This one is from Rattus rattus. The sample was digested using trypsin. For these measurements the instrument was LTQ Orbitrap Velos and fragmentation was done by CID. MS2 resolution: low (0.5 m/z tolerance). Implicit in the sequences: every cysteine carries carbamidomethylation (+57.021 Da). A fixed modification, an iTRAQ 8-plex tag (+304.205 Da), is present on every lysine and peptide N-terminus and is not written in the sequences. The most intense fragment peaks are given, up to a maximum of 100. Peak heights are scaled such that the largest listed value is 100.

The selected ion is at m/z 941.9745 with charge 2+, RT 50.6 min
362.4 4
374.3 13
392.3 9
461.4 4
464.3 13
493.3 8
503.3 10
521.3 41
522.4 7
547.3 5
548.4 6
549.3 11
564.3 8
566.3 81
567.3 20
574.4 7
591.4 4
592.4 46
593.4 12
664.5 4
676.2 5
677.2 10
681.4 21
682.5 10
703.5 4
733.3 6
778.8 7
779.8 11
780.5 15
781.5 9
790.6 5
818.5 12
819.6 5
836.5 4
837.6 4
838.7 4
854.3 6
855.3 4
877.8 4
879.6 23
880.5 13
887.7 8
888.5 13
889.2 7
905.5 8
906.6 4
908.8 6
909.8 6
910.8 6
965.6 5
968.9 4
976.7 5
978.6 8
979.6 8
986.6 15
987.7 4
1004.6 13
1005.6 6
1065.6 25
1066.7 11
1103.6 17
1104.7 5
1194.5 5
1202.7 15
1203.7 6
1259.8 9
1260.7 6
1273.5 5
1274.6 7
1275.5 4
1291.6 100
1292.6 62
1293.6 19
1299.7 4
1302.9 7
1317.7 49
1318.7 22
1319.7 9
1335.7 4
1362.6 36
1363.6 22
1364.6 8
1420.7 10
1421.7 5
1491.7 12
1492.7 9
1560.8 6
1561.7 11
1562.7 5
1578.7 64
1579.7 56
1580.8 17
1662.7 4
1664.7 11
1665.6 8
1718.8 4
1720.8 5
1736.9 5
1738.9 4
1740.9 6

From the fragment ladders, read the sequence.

The precursor's neutral mass is 1881.934 Da, given m/z 941.9745 and charge 2+.

y series, reading in from the C-terminus, initial value water plus a proton (19.018):
y? 566.3: +547.3 = a gap that may be D + K(+304.21) (this step gives no order)
y? 681.4: +115.1 = D
y? 780.5: +99.1 = V
y? 879.6: +99.1 = V
y? 978.6: +99.0 = V
y? 1065.6: +87.0 = S
y? 1194.5: +128.9 = E
y? 1291.6: +97.1 = P
y? 1362.6: +71.0 = A
y? 1491.7: +129.1 = E
From the last y ion up to MH+: 391.2 = S with the terminal +304.21

b series, N-terminal end first, starting from the mass of a proton (1.007):
b1 392.3: +391.3 = S with the terminal +304.21
b2 521.3: +129.0 = E
b3 592.4: +71.1 = A
b5 818.5: +226.1 = a gap that may be E + P, or L/I + L/I (this step gives no order)
b6 905.5: +87.0 = S
b7 1004.6: +99.1 = V
b8 1103.6: +99.0 = V
b9 1202.7: +99.1 = V
b10 1317.7: +115.0 = D
Remainder from the last b ion to MH+ minus water: 547.2 = a gap that may be D + K(+304.21) (this step gives no order)

Partial sequence: SEAPESVVVD[547.3].

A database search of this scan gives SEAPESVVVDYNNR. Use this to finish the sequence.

YNNR weighs 547.250, for the gap of 547.3.
Total: 1881.938 Da calculated, 1881.934 Da from the precursor.

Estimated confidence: high, 99%
Ions assigned: 566.3 (y4) | 681.4 (y5) | 780.5 (y6) | 879.6 (y7) | 978.6 (y8) | 1065.6 (y9) | 1194.5 (y10) | 1291.6 (y11) | 1362.6 (y12) | 1491.7 (y13) | 392.3 (b1) | 521.3 (b2) | 592.4 (b3) | 818.5 (b5) | 905.5 (b6) | 1004.6 (b7) | 1103.6 (b8) | 1202.7 (b9) | 1317.7 (b10) | 548.4 (y4-18) | 549.3 (y4-17) | 1274.6 (y11-17) | 503.3 (b2-18) | 574.4 (b3-18) | 888.5 (b6-17) | 986.6 (b7-18) | 1299.7 (b10-18) | 493.3 (a2) | 564.3 (a3) | 522.4 (b2 iso1) | 567.3 (y4 iso1) | 593.4 (b3 iso1) | 682.5 (y5 iso1) | 781.5 (y6 iso1) | 819.6 (b5 iso1) | 880.5 (y7 iso1) | 906.6 (b6 iso1) | 987.7 (b7-18 iso1) | 1005.6 (b7 iso1) | 1066.7 (y9 iso1) | 1104.7 (b8 iso1) | 1203.7 (b9 iso1) | 1275.5 (y11-17 iso1) | 1292.6 (y11 iso1) | 1318.7 (b10 iso1) | 1363.6 (y12 iso1) | 1492.7 (y13 iso1)